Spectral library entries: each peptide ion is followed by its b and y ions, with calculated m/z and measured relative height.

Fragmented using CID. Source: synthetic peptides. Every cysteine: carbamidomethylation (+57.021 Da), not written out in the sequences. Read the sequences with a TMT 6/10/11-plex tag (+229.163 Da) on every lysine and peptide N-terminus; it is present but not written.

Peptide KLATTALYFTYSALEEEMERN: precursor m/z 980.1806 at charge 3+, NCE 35
386.278:1 "b3++"
418.204:1 "y3"
436.802:2 "b4++"
487.326:2 "b5++"
522.845:8 "b6++"
549.245:3 "y4"
560.751:1 "y9++"
579.387:16 "b7++"
587.428:2 "b1"
660.918:20 "b8++"
678.288:3 "y5"
685.798:1 "y11++"
700.512:2 "b2"
734.452:13 "b9++"
736.322:1 "y12++"
771.549:3 "b3"
784.976:15 "b10++"
807.330:6 "y6"
809.856:3 "y13++"
866.508:8 "b11++"
872.597:4 "b4"
891.388:8 "y14++"
910.024:15 "b12++"
936.373:100 "y7"
945.542:3 "b13++"
947.930:8 "y15++"
1002.085:3 "b14++"
1033.972:1 "y17++"
1044.682:3 "b6"
1049.457:8 "y8"
1066.606:5 "b15++"
1084.496:2 "y18++"
1120.015:1 "y19++"
1120.494:7 "y9"
1131.127:8 "b16++"
1157.766:4 "b7"
1176.557:1 "y20++"
1195.648:10 "b17++"
1207.526:9 "y10"
1261.169:6 "b18++"
1320.829:4 "b8"
1325.690:7 "b19++"
1370.589:4 "y11"
1403.740:2 "b20++"
1467.898:1 "b9"
1471.637:4 "y12"
1568.945:1 "b10"
1618.705:2 "y13"
1781.769:1 "y14"

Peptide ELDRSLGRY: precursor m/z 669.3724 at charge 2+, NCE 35
359.213:6 "b1"
372.216:1 "b4++"
376.214:9 "y6++"
395.204:2 "y3"
472.297:5 "b2"
490.270:7 "y8++"
500.785:3 "b7++"
508.288:3 "y4"
578.835:75 "b8++"
587.324:100 "b3"
595.320:7 "y5"
743.425:3 "b4"
751.421:28 "y6"
943.541:1 "b6"
979.532:3 "y8"
1000.562:3 "b7"

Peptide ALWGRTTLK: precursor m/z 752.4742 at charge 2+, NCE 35
301.207:71 "b1"
376.276:100 "y1"
407.250:2 "b5++"
414.291:65 "b2"
452.793:2 "y6++"
489.360:40 "y2"
508.298:12 "b7++"
545.832:12 "y7++"
564.840:17 "b8++"
590.407:39 "y3"
600.371:43 "b3"
602.374:32 "y8++"
657.392:29 "b4"
691.455:80 "y4"
813.493:34 "b5"
847.556:8 "y5"
904.578:48 "y6"
914.541:5 "b6"
1015.589:22 "b7"
1090.657:75 "y7"
1128.673:65 "b8"
1203.741:39 "y8"

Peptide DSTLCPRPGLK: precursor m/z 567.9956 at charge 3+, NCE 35
322.221:8 "y4++"
345.197:18 "b1"
376.276:18 "y1"
432.229:5 "b2"
448.798:11 "y6++"
489.360:10 "y2"
528.813:8 "y7++"
530.276:37 "b7++"
533.277:15 "b3"
546.381:13 "y3"
585.355:5 "y8++"
607.313:2 "b9++"
635.879:10 "y9++"
643.434:100 "y4"
646.361:26 "b4"
663.856:16 "b10++"
679.395:90 "y10++"
806.392:34 "b5"
896.588:3 "y6"

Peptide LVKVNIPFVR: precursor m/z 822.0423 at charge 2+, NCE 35
316.200:2 "y5++"
343.254:21 "b1"
421.256:2 "y3"
442.323:15 "b2"
506.850:57 "b5++"
518.309:55 "y4"
563.392:53 "b6++"
601.385:15 "y8++"
611.918:11 "b7++"
631.393:17 "y5"
650.919:23 "y9++"
685.452:57 "b8++"
734.986:38 "b9++"
745.436:36 "y6"
799.581:100 "b3"
844.504:28 "y7"
898.649:25 "b4"
1012.692:57 "b5"
1125.776:75 "b6"
1201.762:34 "y8"
1300.830:40 "y9"
1369.897:9 "b8"
1468.966:28 "b9"

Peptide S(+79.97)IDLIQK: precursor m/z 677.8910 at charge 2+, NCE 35
376.276:31 "y1"
397.169:14 "b1"
504.334:49 "y2"
617.418:31 "y3"
625.280:50 "b3"
730.502:100 "y4"
738.364:19 "b4"
845.529:29 "y5"
851.448:23 "b5"
958.613:34 "y6"
979.506:17 "b6"

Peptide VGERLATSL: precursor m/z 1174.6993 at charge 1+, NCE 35
329.239:2 "b1"
386.260:5 "b2"
515.303:25 "b3"
660.404:100 "y6"
671.404:53 "b4"
784.488:18 "b5"
789.446:4 "y7"
846.468:12 "y8"
855.525:14 "b6"
956.573:19 "b7"
1043.605:62 "b8"

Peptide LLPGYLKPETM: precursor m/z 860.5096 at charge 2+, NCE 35
343.254:40 "b1"
456.338:61 "b2"
477.201:4 "y4"
553.391:1 "b3"
610.413:3 "b4"
622.413:65 "b7++"
632.844:3 "y9++"
670.939:2 "b8++"
689.386:6 "y10++"
735.460:39 "b9++"
773.476:10 "b5"
785.984:18 "b10++"
834.459:14 "y5"
886.560:6 "b6"
947.543:8 "y6"
1110.607:4 "y7"
1167.628:6 "y8"
1243.818:9 "b7"
1264.681:100 "y9"
1377.765:12 "y10"